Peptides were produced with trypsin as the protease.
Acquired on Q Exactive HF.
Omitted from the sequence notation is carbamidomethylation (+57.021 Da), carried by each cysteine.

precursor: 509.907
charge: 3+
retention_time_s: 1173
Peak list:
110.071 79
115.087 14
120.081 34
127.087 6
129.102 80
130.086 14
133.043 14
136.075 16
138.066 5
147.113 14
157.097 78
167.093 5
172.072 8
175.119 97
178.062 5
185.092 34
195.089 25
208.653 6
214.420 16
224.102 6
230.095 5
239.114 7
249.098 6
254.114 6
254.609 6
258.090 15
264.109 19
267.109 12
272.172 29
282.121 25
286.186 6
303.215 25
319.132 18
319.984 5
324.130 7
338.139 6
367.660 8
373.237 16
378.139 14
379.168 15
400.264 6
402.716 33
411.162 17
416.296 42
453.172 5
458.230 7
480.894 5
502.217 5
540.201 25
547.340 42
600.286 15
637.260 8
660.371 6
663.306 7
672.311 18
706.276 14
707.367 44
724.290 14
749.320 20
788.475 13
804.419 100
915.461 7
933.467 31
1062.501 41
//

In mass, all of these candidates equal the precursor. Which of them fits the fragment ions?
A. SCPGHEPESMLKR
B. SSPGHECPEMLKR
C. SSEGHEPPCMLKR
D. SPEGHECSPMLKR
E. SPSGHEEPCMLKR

Option E.

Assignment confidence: 0.99
Peak labels:
  110.071 imm(H)
  133.043 imm(C(cam))
  157.097 a2
  167.093 int GH-CO
  175.119 y1
  185.092 b2
  195.089 int GH
  208.653 y3(2+)
  230.095 int PC-CO
  239.114 int HE-CO
  249.098 int HE-H2O
  254.114 b3-H2O
  258.090 int PC
  264.109 int SGH-H2O
  267.109 int HE
  282.121 int SGH
  286.186 y2-NH3
  303.215 y2
  324.130 int GHE
  402.716 y6(2+)
  411.162 int SGHE
  416.296 y3
  453.172 int GHEE
  458.230 y7-H2O(2+)
  480.894 y12(3+)
  502.217 int PCML
  547.340 y4
  600.286 y9(2+)
  637.260 int PSGHEE
  663.306 y11-H2O(2+)
  672.311 y11(2+)
  706.276 b7-H2O
  707.367 y5
  724.290 b7
  804.419 y6
  915.461 y7-H2O
  933.467 y7
  1062.501 y8